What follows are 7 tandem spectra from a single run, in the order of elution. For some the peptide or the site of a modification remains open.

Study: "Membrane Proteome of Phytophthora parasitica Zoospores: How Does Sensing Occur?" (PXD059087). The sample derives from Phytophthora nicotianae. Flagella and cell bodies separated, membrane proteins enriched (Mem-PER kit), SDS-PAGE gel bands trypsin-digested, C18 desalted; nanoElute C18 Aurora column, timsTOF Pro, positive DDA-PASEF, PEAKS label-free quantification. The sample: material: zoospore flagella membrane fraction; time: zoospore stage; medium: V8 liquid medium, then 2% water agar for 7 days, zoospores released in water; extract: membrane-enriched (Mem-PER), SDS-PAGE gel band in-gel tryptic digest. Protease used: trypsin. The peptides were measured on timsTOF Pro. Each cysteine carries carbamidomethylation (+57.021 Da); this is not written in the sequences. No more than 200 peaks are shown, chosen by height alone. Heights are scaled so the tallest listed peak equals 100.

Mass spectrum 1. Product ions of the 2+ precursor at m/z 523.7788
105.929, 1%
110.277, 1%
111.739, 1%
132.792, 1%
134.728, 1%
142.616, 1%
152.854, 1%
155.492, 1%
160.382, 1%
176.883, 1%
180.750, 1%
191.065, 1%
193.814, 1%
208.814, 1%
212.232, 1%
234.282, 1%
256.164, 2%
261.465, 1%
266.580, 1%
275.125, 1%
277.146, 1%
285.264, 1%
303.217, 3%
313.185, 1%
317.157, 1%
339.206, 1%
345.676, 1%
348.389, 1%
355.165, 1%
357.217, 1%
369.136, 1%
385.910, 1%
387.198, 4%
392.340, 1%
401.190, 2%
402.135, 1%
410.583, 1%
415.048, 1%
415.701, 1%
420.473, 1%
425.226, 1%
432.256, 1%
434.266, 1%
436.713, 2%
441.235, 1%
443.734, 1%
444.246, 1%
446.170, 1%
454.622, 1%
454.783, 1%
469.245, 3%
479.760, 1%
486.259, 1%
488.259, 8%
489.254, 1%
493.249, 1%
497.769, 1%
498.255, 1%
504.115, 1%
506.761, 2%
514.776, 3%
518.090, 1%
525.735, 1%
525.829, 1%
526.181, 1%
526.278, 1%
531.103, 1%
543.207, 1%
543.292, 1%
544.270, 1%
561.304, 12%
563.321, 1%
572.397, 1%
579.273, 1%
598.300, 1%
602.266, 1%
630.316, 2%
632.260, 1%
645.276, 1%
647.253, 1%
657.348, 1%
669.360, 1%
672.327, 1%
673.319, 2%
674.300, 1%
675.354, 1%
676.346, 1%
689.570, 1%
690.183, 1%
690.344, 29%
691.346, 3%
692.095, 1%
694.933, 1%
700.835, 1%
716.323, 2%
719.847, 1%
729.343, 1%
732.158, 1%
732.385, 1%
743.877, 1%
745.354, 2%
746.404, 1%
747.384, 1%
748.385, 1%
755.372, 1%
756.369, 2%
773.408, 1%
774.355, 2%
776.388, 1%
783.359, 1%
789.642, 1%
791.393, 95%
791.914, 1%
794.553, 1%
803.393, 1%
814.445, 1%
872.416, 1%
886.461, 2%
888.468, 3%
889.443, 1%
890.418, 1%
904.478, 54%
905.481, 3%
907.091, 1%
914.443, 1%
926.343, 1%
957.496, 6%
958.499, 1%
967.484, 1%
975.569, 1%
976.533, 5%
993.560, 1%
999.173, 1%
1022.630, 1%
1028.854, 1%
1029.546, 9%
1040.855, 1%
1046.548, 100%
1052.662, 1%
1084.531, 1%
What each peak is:
y2 +KR: 303.22
y3 +E: 432.26
y4 +E: 561.30
y5 +E: 690.34
y5++: 345.68
y6 +T: 791.39
y7 +L: 904.48
y8++ +A: 488.26
b3 +AAL: 256.16
b4 +T: 357.22
b5 +E: 486.26
b8++ +EEK: 436.71
y4-H2O: 543.29
y4-NH3: 544.27
y5-H2O: 672.33
y5-NH3: 673.32
y6-NH3: 774.36
y6-H2O++: 387.20
y7-H2O: 886.46
y7-H2O++: 443.73
y8-H2O: 957.50
b4-H2O: 339.21
precursor-H2O++: 514.78
precursor: 1046.55
y5 isotope: 691.35
y7 isotope: 905.48
y8-H2O isotope: 958.50
Top hit: AALTEEEKR (very high)
Theoretical neutral mass: 1045.5404 Da | Neutral mass: 1045.543 Da | Specificity: one end was not made by the enzyme | Residues the ladder does not order: none

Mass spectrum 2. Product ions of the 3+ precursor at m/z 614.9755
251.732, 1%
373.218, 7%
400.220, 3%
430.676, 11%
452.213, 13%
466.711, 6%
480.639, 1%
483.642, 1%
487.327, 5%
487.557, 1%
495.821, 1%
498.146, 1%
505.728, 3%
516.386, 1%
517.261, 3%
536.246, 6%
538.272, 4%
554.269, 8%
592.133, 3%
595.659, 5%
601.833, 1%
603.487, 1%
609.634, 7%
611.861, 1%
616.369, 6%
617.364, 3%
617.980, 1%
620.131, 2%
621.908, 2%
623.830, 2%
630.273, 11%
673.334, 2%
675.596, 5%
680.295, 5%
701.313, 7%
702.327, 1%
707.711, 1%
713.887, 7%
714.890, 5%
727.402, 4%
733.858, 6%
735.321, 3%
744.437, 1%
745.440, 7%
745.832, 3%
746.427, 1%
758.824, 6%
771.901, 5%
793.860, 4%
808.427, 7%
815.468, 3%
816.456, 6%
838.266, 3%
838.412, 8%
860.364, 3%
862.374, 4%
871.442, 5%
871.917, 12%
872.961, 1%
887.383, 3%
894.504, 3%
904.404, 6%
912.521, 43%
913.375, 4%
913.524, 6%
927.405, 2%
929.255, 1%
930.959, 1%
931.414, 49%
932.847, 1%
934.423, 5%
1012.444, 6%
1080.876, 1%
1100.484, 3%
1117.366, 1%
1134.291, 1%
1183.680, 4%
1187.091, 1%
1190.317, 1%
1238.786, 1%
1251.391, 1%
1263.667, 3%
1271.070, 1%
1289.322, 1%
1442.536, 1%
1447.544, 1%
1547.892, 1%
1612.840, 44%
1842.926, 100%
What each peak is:
y7: 744.44
y8 +A: 815.47
y9 +P: 912.52
y14++: 713.89
y16 +AD: 1612.84
y17++ +E: 871.44
b8: 860.36
b9 +A: 931.41
y7-NH3: 727.40
b10-H2O++: 505.73
precursor: 1842.93
KEAA internal: 400.22
y9 isotope: 913.52
Top hit: TEADDKEAAPAQGQ[Deamidated]VALK (low); TEADDKEAAPAQ[Deamidated]GQVALK (very low)
The fragments leave the site open.
Neutral mass: 1841.905 Da

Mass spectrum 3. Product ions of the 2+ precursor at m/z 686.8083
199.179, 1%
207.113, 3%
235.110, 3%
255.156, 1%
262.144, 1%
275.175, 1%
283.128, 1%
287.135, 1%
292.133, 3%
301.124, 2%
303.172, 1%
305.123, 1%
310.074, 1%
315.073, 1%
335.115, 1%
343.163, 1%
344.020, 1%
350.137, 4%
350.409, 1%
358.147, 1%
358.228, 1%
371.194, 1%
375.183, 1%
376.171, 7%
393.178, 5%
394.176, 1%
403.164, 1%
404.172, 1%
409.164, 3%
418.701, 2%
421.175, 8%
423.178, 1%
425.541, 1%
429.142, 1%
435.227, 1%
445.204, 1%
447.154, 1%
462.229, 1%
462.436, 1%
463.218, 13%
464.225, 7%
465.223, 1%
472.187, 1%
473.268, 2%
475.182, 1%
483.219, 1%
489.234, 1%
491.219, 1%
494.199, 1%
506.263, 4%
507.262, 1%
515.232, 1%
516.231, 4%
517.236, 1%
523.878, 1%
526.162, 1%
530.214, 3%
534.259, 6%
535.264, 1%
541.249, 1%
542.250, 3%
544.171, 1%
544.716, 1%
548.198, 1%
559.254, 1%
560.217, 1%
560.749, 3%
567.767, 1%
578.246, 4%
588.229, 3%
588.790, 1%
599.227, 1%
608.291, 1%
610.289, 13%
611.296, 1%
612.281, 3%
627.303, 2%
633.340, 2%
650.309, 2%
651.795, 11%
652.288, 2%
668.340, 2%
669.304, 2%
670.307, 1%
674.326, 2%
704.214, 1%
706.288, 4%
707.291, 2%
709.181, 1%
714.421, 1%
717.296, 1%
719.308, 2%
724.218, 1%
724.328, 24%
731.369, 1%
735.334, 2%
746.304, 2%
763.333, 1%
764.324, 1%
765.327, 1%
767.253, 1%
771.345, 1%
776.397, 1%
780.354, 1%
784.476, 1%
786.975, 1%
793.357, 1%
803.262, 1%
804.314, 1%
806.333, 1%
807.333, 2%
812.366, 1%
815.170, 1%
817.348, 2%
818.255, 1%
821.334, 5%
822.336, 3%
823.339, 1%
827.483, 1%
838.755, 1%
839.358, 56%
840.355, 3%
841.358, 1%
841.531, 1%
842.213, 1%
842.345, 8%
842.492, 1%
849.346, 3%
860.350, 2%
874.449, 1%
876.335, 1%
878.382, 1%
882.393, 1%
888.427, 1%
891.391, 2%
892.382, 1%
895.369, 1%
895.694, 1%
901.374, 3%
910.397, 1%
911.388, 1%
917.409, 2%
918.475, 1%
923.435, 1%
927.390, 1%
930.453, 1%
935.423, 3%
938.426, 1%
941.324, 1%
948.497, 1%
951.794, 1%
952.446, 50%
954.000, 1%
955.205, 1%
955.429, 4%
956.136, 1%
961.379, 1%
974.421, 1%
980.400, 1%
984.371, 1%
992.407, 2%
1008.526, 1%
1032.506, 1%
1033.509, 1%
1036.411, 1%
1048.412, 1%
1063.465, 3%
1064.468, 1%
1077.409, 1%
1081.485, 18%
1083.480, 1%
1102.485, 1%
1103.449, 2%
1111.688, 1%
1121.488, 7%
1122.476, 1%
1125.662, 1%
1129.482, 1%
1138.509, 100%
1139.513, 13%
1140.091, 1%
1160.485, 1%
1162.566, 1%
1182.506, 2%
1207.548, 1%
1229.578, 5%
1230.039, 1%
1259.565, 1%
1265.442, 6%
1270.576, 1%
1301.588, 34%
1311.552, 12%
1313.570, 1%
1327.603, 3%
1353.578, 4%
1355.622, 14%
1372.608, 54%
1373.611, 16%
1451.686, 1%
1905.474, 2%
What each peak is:
y2 +DK: 262.14
y4 +SN: 463.22
y5 +F: 610.29
y6 +N: 724.33
y7 +N[Deamidated]: 839.36
y8 +L: 952.45
y9 +E: 1081.49
y9++: 541.25
y10 +G: 1138.51
y11 +Y: 1301.59
b2 +AY: 235.11
b3 +G: 292.13
b4 +E: 421.18
b5 +L: 534.26
b7 +N[Deamidated]N: 763.33
b8 +F: 910.40
y4-H2O: 445.20
y8-NH3: 935.42
y9-H2O: 1063.47
y10-NH3: 1121.49
y10-H2O++: 560.75
b4-H2O: 403.16
b7-NH3: 746.30
b8-H2O: 892.38
b9-NH3: 980.40
a2: 207.11
a4: 393.18
a5: 506.26
a7: 735.33
precursor: 1372.61
LN[Deamidated]N internal: 343.16
YGE internal: 350.14
y4 isotope: 464.23
a5 isotope: 507.26
b5 isotope: 535.26
y5 isotope: 611.30
y7 isotope: 840.36
y7 2nd isotope: 841.36
y9-H2O isotope: 1064.47
y10 isotope: 1139.51
precursor isotope: 1373.61
Top hit: AYGELN[Deamidated]NFSNDK (high)
Theoretical neutral mass: 1371.5943 Da | Neutral mass: 1371.602 Da | Residues the ladder does not order: S9-N10, D11-K12

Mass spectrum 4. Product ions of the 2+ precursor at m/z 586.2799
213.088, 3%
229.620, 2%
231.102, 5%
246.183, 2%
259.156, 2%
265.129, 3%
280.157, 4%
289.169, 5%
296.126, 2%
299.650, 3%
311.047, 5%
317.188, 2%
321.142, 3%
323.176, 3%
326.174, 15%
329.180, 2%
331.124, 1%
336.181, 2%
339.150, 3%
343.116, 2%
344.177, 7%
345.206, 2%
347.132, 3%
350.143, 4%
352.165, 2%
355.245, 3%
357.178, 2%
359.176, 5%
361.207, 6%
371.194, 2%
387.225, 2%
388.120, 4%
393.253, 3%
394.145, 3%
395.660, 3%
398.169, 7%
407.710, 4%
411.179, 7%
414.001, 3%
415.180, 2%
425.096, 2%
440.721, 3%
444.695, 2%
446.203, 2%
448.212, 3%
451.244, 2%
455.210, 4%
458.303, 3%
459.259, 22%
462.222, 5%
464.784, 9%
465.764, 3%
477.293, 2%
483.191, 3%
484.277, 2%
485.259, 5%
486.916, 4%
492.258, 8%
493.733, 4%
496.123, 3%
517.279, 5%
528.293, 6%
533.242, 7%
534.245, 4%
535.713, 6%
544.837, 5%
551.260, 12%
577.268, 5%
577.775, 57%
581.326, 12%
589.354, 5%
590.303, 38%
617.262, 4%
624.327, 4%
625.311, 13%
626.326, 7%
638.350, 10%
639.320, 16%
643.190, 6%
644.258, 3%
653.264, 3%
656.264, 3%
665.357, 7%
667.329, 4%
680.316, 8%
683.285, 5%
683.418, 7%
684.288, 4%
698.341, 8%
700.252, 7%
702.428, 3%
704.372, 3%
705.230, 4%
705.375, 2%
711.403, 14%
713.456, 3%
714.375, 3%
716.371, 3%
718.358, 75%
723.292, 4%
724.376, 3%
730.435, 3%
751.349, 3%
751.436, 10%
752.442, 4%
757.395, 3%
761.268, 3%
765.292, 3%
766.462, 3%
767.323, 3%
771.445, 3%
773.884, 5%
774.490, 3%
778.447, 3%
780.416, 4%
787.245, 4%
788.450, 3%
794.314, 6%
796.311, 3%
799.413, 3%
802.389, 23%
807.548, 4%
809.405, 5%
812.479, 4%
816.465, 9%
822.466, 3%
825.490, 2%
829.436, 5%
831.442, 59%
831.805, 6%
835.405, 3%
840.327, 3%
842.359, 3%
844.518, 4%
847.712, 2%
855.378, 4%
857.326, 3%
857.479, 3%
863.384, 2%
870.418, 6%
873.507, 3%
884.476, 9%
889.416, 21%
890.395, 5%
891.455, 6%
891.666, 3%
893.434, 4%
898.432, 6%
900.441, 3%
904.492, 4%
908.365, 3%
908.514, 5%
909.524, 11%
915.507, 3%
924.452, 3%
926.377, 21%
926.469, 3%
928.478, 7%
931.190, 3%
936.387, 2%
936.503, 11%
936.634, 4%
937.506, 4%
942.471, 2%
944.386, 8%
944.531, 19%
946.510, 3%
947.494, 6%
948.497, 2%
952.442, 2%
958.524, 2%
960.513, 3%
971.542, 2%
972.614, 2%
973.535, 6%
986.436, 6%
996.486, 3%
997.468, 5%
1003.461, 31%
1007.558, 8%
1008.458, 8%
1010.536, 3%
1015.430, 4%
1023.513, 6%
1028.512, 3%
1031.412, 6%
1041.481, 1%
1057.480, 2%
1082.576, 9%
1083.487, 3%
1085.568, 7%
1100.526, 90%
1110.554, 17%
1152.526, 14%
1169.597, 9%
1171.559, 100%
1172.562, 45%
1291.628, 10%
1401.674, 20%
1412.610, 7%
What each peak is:
y2 +VK: 246.18
y3 +D: 361.21
y4 +M: 492.26
y5 +F: 639.32
y6 +Y: 802.39
y7 +S: 889.42
y8 +N: 1003.46
y9 +P: 1100.53
b5: 533.24
b6 +F: 680.32
b8 +MD: 926.38
y3-NH3: 344.18
y8-NH3: 986.44
y9-NH3: 1083.49
b3-H2O: 265.13
b4-H2O: 352.17
b7-NH3: 794.31
b8-H2O: 908.37
precursor-H2O++: 577.27
precursor-NH3++: 577.78
precursor: 1171.56
FMD internal: 394.15
b5 isotope: 534.25
precursor isotope: 1172.56
Top hit: APNSYFMDVK (very high)
Theoretical neutral mass: 1170.5379 Da | Neutral mass: 1170.545 Da | Specificity: one end was not made by the enzyme | Residues the ladder does not order: V9-K10

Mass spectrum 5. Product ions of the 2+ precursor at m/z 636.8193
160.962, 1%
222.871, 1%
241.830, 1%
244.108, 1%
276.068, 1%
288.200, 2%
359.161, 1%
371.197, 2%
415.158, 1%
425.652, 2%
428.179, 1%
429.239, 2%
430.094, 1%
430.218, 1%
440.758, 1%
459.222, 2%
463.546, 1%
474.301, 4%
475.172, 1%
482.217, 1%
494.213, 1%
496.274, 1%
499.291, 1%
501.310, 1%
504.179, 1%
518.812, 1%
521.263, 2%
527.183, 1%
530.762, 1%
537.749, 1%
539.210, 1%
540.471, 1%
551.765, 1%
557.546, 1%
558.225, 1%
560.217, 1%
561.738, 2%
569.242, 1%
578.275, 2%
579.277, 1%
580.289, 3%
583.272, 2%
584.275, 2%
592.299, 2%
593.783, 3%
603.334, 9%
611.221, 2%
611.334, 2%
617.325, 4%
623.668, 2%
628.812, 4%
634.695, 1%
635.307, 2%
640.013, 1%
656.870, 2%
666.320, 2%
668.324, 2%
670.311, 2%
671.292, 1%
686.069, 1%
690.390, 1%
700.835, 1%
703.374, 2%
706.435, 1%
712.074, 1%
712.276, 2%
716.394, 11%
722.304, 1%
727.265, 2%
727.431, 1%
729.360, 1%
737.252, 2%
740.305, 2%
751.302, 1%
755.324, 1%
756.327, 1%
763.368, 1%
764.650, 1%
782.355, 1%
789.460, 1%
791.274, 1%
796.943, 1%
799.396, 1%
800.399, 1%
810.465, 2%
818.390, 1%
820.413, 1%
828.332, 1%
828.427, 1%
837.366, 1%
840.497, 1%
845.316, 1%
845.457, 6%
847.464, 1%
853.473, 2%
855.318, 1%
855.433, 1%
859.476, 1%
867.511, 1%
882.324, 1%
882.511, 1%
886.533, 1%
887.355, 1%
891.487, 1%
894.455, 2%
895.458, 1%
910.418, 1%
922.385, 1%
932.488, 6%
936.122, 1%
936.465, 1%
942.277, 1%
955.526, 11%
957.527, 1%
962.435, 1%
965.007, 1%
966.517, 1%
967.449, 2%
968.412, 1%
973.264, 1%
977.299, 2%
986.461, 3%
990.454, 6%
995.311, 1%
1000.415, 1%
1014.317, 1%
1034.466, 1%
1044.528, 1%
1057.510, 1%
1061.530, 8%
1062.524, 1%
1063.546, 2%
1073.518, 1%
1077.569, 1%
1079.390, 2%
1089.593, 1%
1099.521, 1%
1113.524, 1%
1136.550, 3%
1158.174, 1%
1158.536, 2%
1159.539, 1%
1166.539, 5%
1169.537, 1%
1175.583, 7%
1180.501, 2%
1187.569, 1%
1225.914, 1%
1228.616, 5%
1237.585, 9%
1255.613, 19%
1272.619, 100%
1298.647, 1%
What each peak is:
y2 +LR: 288.20
y4 +EW: 603.33
y6 +EI: 845.46
y7 +S: 932.49
y8 +E: 1061.53
y9 +N: 1175.58
b4: 428.18
b6 +EI: 670.31
y6-NH3: 828.43
y9-NH3: 1158.54
b5-H2O: 539.21
b8-NH3: 968.41
y8 isotope: 1062.52
y9-NH3 isotope: 1159.54
Top hit: PNESEIEWLR (high)
Theoretical neutral mass: 1271.6146 Da | Neutral mass: 1271.624 Da | Specificity: one end was not made by the enzyme | Residues the ladder does not order: E5-I6, E7-W8, L9-R10

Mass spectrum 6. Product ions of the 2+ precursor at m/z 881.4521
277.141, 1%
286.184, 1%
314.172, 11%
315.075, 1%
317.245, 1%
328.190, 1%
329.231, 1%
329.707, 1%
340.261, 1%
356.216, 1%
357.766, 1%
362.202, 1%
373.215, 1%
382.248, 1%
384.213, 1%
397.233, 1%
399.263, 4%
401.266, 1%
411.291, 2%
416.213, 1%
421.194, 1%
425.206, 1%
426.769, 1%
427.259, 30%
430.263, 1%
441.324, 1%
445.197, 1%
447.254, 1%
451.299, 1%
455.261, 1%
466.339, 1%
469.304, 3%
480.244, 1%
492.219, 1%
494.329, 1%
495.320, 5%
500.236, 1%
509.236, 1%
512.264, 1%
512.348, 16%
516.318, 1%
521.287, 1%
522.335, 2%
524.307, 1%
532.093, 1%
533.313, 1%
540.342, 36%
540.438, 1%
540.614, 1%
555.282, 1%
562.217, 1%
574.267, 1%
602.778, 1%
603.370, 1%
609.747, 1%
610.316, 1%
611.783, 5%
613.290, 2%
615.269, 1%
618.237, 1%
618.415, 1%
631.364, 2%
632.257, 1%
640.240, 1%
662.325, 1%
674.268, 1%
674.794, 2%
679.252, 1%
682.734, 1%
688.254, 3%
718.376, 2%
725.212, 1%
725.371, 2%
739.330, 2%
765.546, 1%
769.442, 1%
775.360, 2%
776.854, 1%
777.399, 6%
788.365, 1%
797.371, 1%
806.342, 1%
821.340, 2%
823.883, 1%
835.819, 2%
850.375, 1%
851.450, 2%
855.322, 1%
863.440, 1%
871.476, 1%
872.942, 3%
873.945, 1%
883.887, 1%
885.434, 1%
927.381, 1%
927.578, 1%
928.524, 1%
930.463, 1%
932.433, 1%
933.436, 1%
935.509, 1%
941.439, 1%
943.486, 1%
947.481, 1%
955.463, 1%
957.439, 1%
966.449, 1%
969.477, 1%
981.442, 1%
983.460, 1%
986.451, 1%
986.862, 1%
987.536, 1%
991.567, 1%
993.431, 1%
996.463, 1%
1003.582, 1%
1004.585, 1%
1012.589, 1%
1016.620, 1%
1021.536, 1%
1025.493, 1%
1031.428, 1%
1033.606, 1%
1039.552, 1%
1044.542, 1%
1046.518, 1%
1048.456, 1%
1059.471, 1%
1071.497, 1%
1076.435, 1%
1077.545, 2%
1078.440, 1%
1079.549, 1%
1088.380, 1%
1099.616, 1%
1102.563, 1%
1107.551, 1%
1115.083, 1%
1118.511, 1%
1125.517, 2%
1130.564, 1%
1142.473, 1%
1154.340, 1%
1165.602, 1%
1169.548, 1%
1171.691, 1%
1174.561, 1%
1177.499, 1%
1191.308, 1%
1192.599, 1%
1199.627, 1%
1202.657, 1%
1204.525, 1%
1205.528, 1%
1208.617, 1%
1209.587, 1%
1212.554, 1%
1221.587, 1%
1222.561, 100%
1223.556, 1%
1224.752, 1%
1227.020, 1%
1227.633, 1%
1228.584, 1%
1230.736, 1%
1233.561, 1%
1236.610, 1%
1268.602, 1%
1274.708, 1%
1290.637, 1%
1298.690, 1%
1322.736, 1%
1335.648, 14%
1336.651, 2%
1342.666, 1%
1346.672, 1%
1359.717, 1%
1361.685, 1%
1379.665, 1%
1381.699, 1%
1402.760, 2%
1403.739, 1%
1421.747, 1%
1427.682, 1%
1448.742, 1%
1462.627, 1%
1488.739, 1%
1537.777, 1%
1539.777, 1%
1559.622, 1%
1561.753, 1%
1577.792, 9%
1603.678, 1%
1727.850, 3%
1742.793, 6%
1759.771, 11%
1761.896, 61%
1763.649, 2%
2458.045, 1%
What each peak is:
y4: 516.32
y6 +SN[Deamidated]: 718.38
y8 +DY: 996.46
y9 +E: 1125.52
y10 +P: 1222.56
y10++: 611.78
y11 +L: 1335.65
y12 +L: 1448.74
y13 +E: 1577.79
b3 +LAE: 314.17
b4 +L: 427.26
b5 +L: 540.34
b9: 1044.54
y10-H2O++: 602.78
b5-H2O: 522.34
b8-H2O: 863.44
b11-H2O: 1228.58
b12-NH3: 1342.67
a4: 399.26
a5: 512.35
precursor-NH3++: 872.94
precursor: 1761.90
y10 isotope: 1223.56
y11 isotope: 1336.65
Top hit: LAELLPEDYSN[Deamidated]LQQK (high); LAELLPEDYSNLQQ[Deamidated]K (very low); LAELLPEDYSNLQ[Deamidated]QK (very low)
The fragments leave the site open.
Theoretical neutral mass: 1760.8832 Da | Neutral mass: 1760.890 Da | Residues the ladder does not order: L1-A2, D8-Y9, S10-N11, L12-K15

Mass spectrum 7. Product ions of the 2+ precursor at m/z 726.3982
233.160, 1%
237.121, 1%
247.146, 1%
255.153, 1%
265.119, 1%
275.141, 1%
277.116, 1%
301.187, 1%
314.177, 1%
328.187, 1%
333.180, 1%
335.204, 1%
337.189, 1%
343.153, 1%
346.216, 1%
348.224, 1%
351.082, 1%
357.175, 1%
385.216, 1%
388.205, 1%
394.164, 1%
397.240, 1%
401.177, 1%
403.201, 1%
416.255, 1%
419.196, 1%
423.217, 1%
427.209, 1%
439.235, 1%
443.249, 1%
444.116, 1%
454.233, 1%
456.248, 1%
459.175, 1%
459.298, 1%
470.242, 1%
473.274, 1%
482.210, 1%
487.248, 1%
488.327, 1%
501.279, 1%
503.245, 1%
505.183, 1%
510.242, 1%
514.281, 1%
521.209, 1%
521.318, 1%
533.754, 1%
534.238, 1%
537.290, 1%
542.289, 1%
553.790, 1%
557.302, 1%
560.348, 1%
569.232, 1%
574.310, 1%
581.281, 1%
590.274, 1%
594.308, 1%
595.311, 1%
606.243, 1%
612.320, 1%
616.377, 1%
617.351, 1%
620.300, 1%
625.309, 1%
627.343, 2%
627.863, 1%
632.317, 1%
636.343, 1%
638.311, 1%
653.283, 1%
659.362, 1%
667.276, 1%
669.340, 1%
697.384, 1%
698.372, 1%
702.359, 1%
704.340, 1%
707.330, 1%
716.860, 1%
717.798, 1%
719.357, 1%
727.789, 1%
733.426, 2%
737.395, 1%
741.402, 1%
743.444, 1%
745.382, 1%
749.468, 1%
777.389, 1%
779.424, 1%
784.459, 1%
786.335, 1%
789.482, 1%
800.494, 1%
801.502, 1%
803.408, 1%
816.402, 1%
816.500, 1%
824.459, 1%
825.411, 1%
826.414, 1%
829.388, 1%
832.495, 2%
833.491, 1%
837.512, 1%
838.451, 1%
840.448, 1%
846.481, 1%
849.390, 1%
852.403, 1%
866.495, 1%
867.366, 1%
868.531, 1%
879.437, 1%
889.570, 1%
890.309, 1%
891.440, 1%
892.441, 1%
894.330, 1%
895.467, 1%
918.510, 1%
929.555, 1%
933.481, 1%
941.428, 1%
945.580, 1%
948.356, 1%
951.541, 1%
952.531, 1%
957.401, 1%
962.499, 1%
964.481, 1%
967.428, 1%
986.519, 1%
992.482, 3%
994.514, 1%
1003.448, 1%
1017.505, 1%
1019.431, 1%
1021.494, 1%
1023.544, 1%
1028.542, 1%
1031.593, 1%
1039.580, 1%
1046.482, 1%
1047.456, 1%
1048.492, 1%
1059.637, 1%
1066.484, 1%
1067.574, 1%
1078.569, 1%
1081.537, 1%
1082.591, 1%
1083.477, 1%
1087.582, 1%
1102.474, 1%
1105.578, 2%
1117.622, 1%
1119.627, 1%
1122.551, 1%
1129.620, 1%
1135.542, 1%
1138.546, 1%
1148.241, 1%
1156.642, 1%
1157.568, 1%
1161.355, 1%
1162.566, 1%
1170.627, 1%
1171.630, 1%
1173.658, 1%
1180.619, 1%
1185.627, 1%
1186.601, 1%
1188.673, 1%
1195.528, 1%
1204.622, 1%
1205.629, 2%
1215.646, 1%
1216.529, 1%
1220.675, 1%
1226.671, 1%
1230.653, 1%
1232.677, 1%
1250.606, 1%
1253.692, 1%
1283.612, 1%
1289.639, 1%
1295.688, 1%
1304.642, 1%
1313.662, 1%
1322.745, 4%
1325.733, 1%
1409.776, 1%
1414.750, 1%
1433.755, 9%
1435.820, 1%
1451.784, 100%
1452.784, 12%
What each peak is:
y5: 501.28
y7 +EF: 777.39
y8 +N: 891.44
y9 +T: 992.48
y10 +L: 1105.58
y11 +V: 1204.62
b2 +VF: 247.15
b3 +V: 346.22
b4 +L: 459.30
b5 +T: 560.35
y11-NH3++: 594.31
b8-NH3: 933.48
y8 isotope: 892.44
y11 isotope: 1205.63
Top hit: VFVLTNEFPAGTR with an M+1 precursor (high)
Theoretical neutral mass: 1449.7616 Da | Neutral mass: 1450.782 Da (M+1 peak) | Residues the ladder does not order: V1-F2, E7-F8, P9-R13